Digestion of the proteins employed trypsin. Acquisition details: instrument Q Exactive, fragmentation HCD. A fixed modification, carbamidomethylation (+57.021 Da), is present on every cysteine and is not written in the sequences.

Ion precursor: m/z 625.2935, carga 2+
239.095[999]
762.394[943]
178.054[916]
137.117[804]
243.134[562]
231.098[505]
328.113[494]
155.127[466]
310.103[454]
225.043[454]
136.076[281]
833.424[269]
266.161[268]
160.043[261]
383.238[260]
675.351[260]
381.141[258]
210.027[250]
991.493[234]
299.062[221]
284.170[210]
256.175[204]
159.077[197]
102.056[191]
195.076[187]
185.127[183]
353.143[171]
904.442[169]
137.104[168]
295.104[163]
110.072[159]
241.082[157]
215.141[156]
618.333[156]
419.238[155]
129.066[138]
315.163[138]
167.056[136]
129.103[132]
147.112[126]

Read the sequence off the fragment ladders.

Precursor m/z 625.2935, charge 2+, neutral mass 1248.572 Da.

y series, reading in from the C-terminus, initial value water plus a proton (19.018):
y1 155.127: +136.109 = K(+8.01)
y2 256.175: +101.048 = T
y3 419.238: +163.063 = Y
y 618.333: +199.095 = perhaps A + Q (order unknown)
y 675.351: +57.018 = G
y 762.394: +87.043 = S
y 833.424: +71.030 = A
y 991.493: +158.069 = perhaps A + S, or G + T (order unknown)
Going from the last y ion to the whole peptide (MH+): 258.09 = tentatively E + E

Putting the steps together: <gap 258.09><gap 158.069>ASG<gap 199.095>YTK[+8.0142]. This is not a full sequence.

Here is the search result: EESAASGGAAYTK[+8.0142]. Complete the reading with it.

EE weighs 258.085, for the gap of 258.09.
SA weighs 158.069, for the gap of 158.069.
GAA weighs 199.096, for the gap of 199.095.
Its calculated mass is 1248.571 Da, and the precursor gives 1248.572.

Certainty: high
Peak labels: y1 (155.13); y2 (256.18); y3 (419.24); y6 (618.33); y7 (675.35); y8 (762.39); y9 (833.42); y11 (991.49); y1-H2O (137.12); b2-H2O (241.08); b3-H2O (328.11); a1 (102.06); a2 (231.10); immonium Y (136.08)